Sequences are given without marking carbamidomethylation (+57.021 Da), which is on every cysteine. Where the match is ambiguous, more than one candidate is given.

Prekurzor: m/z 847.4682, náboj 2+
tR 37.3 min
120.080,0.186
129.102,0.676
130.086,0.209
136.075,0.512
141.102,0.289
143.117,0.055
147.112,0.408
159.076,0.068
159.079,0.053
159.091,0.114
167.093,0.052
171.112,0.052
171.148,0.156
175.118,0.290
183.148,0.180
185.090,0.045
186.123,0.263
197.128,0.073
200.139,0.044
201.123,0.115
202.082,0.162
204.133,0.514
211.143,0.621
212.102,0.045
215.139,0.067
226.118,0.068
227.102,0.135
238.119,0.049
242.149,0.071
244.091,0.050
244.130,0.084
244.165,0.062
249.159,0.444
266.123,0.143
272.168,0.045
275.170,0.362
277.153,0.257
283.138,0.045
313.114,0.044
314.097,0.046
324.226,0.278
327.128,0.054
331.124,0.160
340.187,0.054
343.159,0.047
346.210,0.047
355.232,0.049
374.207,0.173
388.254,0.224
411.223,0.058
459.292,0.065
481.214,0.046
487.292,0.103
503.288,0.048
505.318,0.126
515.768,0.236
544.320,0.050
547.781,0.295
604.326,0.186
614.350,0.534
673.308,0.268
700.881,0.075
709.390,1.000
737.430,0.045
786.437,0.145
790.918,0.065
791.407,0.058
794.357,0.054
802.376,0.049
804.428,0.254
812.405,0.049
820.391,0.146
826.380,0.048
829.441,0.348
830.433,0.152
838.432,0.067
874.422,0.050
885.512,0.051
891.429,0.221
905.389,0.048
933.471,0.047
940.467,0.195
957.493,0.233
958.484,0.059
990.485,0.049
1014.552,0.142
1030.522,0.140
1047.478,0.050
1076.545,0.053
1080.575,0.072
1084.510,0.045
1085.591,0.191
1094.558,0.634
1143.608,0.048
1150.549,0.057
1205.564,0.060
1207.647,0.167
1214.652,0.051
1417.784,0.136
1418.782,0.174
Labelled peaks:
m/z 147.112: y1+
m/z 204.133: y2+
m/z 275.170: y3+
m/z 388.254: y4+
m/z 614.350: y6+
m/z 829.441: y8+
m/z 957.493: y9+
m/z 1094.558: y10+
m/z 547.781: y10++
m/z 1207.647: y11+
m/z 604.326: y11++
m/z 1417.784: y13+
m/z 709.390: y13++
m/z 790.918: y14++
m/z 277.153: b2+
m/z 374.207: b3+
m/z 487.292: b4+
m/z 737.430: b6+
m/z 1080.575: b9+
m/z 129.102: y1-H2O+
m/z 130.086: y1-NH3+
m/z 186.123: y2-H2O+
m/z 812.405: y8-NH3+
m/z 940.467: y9-NH3+
m/z 1076.545: y10-H2O+
m/z 700.881: y13-NH3++
m/z 249.159: a2+
m/z 346.210: a3+
m/z 459.292: a4+
m/z 183.148: int. PL-CO
m/z 211.143: int. PL
m/z 226.118: int. QP
m/z 227.102: int. PE
m/z 242.149: int. LAG
m/z 266.123: int. HQ
m/z 324.226: int. PLI
m/z 340.187: int. PEL
m/z 411.223: int. PELA
m/z 481.214: int. HQSQ
m/z 136.075: imm. Y
m/z 1418.782: y13+ 13C
Candidate: LYPLIHQSQPELAGK, 99%
Explained intensity: 64% | Bonds covered: 12 of 14 | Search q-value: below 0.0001 | Measured neutral mass: 1692.922 Da | Order not fixed by the main ion series: S8-Q9, P10-E11

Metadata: Material from Phaeodactylum tricornutum was analysed. Sample details: material: cells. The protein sample was treated with trypsin for digestion. Analysis was carried out on Q Exactive Plus.